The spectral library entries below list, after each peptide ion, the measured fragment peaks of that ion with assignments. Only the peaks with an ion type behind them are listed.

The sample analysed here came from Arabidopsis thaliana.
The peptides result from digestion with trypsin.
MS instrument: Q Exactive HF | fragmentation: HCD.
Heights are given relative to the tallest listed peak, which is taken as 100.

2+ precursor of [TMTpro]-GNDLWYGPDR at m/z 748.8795
112.087	12	imm R-17
136.076	39	imm Y
159.092	19	imm W
175.119	85	y1
305.214	72	intact tag
370.172	16	y3-17
427.193	27	y4-17
444.220	22	y4
590.251	12	y5-17
591.306	45	b3
607.283	15	y5
704.389	32	b4
793.361	11	y6
862.469	14	a5
890.469	18	b5
906.447	100	y7
Est. probability: 99%